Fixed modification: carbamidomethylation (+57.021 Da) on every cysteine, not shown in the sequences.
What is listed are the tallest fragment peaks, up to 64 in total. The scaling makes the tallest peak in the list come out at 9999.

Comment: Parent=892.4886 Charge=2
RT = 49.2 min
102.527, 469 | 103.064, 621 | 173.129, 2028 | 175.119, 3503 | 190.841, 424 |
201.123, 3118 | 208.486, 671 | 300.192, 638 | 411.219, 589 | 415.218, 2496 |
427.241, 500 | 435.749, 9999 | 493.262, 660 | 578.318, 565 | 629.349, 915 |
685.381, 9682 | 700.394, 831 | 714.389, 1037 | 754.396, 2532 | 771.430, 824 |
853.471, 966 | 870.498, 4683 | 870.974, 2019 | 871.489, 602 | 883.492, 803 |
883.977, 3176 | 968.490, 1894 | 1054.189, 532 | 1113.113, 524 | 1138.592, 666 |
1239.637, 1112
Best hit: SLVDLTAVDVPTRQNR (secure)
Mods: none
Monoisotopic mass: 1782.9588 Da
Mass error: +2.1 ppm
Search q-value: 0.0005
Protein match: NADH dehydrogenase [ubiquinone] iron-sulfur protein 3, mitochondrial (NDUFS3, O75489)
Protein positions: 110-125
Protein's organism: Homo sapiens
Stretches of unproven order: S1-L2, L5-T6, P11-N15
Labelled peaks:
102.527, 469 none | 103.064, 621 none | 173.129, 2028 a2 | 175.119, 3503 y1 | 190.841, 424 none |
201.123, 3118 b2 | 208.486, 671 none | 300.192, 638 b3 | 411.219, 589 none | 415.218, 2496 b4 |
427.241, 500 none | 435.749, 9999 none | 493.262, 660 y8++ | 578.318, 565 y10++ | 629.349, 915 b6 |
685.381, 9682 y12++ | 700.394, 831 b7 | 714.389, 1037 none | 754.396, 2532 y6-NH3 | 771.430, 824 y6 |
853.471, 966 y7-NH3 | 870.498, 4683 y7 | 870.974, 2019 none | 871.489, 602 none | 883.492, 803 prec-H2O++ |
883.977, 3176 prec-NH3++ | 968.490, 1894 y8-NH3 | 1054.189, 532 none | 1113.113, 524 none | 1138.592, 666 y10-NH3 |
1239.637, 1112 y11-NH3

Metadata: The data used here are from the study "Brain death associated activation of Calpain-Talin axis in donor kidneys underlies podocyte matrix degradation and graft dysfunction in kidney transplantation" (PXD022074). Source species: Homo sapiens. The digest was prepared with trypsin. Note that the instrument was Q Exactive HF.